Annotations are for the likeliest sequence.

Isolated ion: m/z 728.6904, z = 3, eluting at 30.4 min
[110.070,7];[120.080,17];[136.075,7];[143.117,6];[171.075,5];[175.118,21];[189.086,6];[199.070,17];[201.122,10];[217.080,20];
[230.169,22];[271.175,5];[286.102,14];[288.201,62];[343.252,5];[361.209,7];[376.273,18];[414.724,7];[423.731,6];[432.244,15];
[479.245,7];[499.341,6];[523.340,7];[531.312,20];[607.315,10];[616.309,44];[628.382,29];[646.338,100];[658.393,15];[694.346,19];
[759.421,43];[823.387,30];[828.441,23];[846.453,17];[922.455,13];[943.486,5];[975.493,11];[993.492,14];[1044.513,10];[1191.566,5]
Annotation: 120.080 -> Imm-F, 175.118 -> y1, 189.086 -> internal-SE-CO, 199.070 -> internal-SE-H2O, 201.122 -> internal-IS, 217.080 -> internal-SE, 230.169 -> cleaved tag, 271.175 -> y2-NH3, 288.201 -> y2, 361.209 -> b1, 432.244 -> b2, 531.312 -> b3, 607.315 -> y5, 646.338 -> b4, 694.346 -> y6, 759.421 -> b5, 823.387 -> y7, 828.441 -> b6-H2O, 846.453 -> b6, 922.455 -> y8, 975.493 -> b7, 993.492 -> y9, 1044.513 -> b8-H2O, 1191.566 -> b9
Rank 1: [+229.1629]-MAVDISESEAVESGFDIR [near certain]
Modified residues: a TMT 6/10/11-plex tag on the N-terminus | Cleavages seen: 14 of 17 | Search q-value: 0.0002 | Measured neutral mass: 2183.049 Da

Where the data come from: Cleaved with trypsin. Peptides were fragmented with HCD.